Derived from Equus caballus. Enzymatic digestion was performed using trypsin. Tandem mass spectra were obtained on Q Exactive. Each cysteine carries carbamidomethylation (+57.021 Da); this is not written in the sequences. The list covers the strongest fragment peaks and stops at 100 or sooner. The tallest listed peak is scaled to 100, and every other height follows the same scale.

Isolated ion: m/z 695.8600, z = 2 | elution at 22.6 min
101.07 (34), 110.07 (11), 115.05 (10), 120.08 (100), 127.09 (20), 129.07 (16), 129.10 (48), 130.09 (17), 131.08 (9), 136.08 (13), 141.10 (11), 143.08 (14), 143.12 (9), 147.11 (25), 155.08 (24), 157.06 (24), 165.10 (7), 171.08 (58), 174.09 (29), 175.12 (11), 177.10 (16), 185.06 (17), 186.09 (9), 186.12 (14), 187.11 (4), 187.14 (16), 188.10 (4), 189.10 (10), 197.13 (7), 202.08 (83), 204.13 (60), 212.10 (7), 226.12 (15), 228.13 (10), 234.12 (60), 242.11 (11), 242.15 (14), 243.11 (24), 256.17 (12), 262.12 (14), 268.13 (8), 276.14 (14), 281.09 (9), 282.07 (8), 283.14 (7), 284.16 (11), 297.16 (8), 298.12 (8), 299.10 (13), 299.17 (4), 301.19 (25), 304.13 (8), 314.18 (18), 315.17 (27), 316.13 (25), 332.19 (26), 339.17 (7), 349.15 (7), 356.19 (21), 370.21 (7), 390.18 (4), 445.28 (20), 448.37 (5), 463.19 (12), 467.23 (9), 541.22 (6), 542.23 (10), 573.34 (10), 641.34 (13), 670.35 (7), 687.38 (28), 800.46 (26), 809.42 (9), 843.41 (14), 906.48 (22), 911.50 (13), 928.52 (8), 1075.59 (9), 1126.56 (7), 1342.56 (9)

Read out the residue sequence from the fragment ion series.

Precursor m/z = 695.8600, charge = 2+, neutral mass = 1389.705 Da.

y ladder as read from the C-terminus, with water plus a proton (19.018) as the base:
y1 147.11: +128.09 = K
y2 204.13: +57.02 = G
y3 332.19: +128.06 = Q
y4 445.28: +113.09 = L/I
y5 573.34: +128.06 = Q
y6 687.38: +114.04 = N
y7 800.46: +113.08 = L/I
y8 928.52: +128.06 = Q
y9 1075.59: +147.07 = F
Difference between MH+ and the last y ion: 315.12 = a gap that may be E + W (this step gives no order)

From the N-terminus, the b series, with one proton (1.007) as its origin:
b2 202.08: +201.07 = a gap that may be N + S (this step gives no order)
b3 316.13: +114.05 = N
b4 463.19: +147.06 = F

So far the sequence reads [201.07 Da]NFQLNQLQGK, with masses in place of the unread parts. L is written for L/I.

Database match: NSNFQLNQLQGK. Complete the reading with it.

201.07 Da is NS, whose residues add up to 201.075.
Whole peptide: calculated 1389.700 Da, measured 1389.705.

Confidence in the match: very strong, 99%
Peak annotations:
| m/z | ion |
|---|---|
| 120.08 | imm. F |
| 202.08 | b2 |
| 204.13 | y2 |
| 234.12 | int(NF-CO) |
| 129.10 | y1-H2O |
| 101.07 | imm. Q |
| 174.09 | a2 |
| 687.38 | y6 |
| 315.17 | y3-NH3 |
| 800.46 | y7 |
| 332.19 | y3 |
| 316.13 | b3 |
| 147.11 | y1 |
| 243.11 | int(NQ) |
| 356.19 | int(QLN) |
| 445.28 | y4 |
| 314.18 | y3-H2O |
| 130.09 | y1-NH3 |
| 185.06 | b2-NH3 |
| 242.15 | int(QL) |
| 276.14 | int(FQ) |
| 262.12 | int(NF) |
| 186.12 | y2-H2O |
| 299.10 | b3-NH3 |
| 911.50 | y8-NH3 |
| 463.19 | b4 |
| 573.34 | y5 |
| 228.13 | int(LN) |
| 186.09 | int(QG) |
| 1075.59 | y9 |
| 298.12 | b3-H2O |
| 928.52 | y8 |
| 349.15 | int(SNF) |
| 670.35 | y6-NH3 |
| 370.21 | int(QLQ) |
| 299.17 | int(LQG) |
| 187.11 | y2-NH3 |
| 390.18 | int(NFQ) |